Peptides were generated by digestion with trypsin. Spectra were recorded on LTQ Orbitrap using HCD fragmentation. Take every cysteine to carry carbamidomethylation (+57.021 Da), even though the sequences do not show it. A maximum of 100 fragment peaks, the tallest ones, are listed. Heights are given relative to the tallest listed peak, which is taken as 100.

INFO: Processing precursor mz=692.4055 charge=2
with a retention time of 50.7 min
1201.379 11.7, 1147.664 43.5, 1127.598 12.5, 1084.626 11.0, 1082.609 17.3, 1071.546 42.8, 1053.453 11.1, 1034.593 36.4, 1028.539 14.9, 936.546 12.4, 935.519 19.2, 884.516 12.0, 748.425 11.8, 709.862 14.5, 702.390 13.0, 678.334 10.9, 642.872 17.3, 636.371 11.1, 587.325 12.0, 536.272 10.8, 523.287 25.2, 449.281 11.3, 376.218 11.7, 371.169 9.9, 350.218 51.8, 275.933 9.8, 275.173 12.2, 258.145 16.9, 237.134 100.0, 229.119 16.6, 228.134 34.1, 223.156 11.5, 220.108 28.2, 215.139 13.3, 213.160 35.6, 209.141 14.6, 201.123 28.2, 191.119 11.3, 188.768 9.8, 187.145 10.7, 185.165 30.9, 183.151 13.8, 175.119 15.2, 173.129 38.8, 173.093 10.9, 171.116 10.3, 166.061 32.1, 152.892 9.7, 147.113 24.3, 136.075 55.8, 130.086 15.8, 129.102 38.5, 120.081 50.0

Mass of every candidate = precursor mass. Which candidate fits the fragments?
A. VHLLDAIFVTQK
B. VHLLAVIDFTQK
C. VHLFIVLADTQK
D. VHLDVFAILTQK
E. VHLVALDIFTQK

E, VHLVALDIFTQK. The b and y ions that match come to 8 for A, 9 for B, 8 for C, 8 for D and 13 for E.

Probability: 0.99
Fragment annotation: {"237.134": "b2", "350.218": "b3", "120.081": "immonium F", "1147.664": "y10", "129.102": "y1-H2O", "1034.593": "y9", "213.160": "LV internal", "185.165": "LV-CO internal", "201.123": "LD-CO internal", "523.287": "y4", "147.113": "y1", "935.519": "y8", "642.872": "y11²⁺", "258.145": "y2-NH3", "229.119": "LD internal", "130.086": "y1-NH3", "209.141": "a2", "275.173": "y2", "748.425": "b7", "376.218": "y3", "449.281": "b4", "636.371": "y5"}